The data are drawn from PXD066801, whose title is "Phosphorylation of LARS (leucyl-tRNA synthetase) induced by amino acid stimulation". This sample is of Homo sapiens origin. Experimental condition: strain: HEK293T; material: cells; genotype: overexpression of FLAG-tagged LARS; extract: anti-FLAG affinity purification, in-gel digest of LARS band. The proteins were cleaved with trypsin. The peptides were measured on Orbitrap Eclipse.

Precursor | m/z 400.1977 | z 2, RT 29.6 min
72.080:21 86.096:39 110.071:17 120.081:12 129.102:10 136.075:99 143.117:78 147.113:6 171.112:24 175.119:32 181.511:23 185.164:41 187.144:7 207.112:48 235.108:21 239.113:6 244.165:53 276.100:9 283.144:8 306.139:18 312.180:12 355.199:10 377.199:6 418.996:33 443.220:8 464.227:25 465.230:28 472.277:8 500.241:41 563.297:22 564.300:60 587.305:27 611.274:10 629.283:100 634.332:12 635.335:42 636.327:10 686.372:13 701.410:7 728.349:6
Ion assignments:
| m/z | ion |
|---|---|
| 175.119 | y1 |
| 312.180 | y2 |
| 443.220 | y3 |
| 500.241 | y4 |
| 629.283 | y5 |
| 728.349 | y6 |
| 171.112 | b2 |
| 611.274 | y5-H2O |
| 306.139 | y5-H2O++ |
| 143.117 | a2 |
| 72.080 | immonium V |
| 110.071 | immonium H |
Leading candidate: AVEGMHR
Assignment confidence: 99%
Modifications: none
Molecular formula: C32H54N12O10S
Theoretical neutral mass: 798.3807 Da
Mass error: +0.2 ppm
Intensity explained: 35%
Bond coverage: 6 of 6
From protein: Leucine--tRNA ligase, cytoplasmic (LARS1, Q9P2J5)
Taxon: Homo sapiens
Observed mass: 798.381 Da
Cleavage: one end was not made by the enzyme
Order taken from the database: none